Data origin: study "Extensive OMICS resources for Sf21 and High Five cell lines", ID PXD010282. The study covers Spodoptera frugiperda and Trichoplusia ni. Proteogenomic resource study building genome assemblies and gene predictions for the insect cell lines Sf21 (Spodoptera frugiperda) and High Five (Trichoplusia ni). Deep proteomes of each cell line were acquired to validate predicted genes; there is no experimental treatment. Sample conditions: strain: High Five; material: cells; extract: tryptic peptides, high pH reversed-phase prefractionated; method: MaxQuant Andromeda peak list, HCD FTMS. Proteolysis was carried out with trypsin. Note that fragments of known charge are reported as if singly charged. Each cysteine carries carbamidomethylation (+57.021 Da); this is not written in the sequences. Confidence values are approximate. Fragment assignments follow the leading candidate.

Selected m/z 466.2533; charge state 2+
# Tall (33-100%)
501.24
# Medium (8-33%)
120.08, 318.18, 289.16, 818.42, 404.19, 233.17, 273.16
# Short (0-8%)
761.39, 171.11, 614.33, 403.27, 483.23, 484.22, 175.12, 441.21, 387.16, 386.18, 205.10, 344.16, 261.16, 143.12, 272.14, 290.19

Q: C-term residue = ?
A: Arginine [R].

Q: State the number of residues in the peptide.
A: It has 9 residues.

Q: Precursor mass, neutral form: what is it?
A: 930.492 Da, which is the difference m/z − 1.00728 multiplied by 2.

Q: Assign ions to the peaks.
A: imm(F) = 120.08, a2 = 143.12, b2 = 171.11, y1 = 175.12, internal GF = 205.10, internal FI-CO = 233.17, internal FI = 261.16, y3-NH3 = 272.14, y3 = 289.16, a3 = 290.19, b3 = 318.18, y4-H2O = 386.18, y4-NH3 = 387.16, y4 = 404.19, y5-NH3 = 484.22, y5 = 501.24, y6 = 614.33, y7 = 761.39, y8 = 818.42

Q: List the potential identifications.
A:
1) IGFIPN[Deamidated]GGR (99%)

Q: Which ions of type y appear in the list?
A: y1, y3, y4, y5, y6, y7 and y8.

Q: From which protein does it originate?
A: Trehalase (LOC118280632, A0A9R0ERY3, Spodoptera frugiperda), residues 207 to 215 (other genes whose proteins hold it: 3).

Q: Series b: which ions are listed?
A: b2 and b3.

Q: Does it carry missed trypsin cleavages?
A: No site was missed.